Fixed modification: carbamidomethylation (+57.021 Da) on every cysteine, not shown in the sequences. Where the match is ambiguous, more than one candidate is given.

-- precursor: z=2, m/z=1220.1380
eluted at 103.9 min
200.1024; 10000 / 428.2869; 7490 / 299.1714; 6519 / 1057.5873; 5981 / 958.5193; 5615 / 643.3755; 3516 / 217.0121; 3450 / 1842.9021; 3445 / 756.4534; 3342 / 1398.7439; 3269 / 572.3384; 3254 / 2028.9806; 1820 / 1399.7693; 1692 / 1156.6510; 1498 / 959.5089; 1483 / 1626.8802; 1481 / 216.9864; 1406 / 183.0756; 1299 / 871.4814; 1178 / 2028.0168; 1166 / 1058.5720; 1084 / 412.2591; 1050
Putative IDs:
* AQVIGETDNLNQVVSDIAGSPAIK [0.99]
Mods: none
Mass error: -1.6 ppm
Explained intensity: 78%
Cleavages seen: 12 of 23
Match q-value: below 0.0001
Source protein: CRISPR-associated endonuclease Cas9 (cas9, Q8DTE3)
Stretches of unproven order: A1-Q2, G5-L10, N11-Q12, G19-S20, P21-K24
Marked peaks:
ion	m/z
b2+	200.1024
y4+	428.2869
b3+	299.1714
y11+	1057.5873
y10+	958.5193
y7+	643.3755
y8+	756.4534
y14+	1398.7439
y6+	572.3384
y12+	1156.6510
b2-NH3+	183.0756
y9+	871.4814
y20+	2028.0168
b4+	412.2591

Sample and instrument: The sample was prepared from Streptococcus mutans serotype C. Experimental condition: material: cytoplasmic membrane; medium: Terleckyj defined medium; genotype: srtA deletion. Protein cleavage by trypsin. Note that the instrument was Q Exactive HF.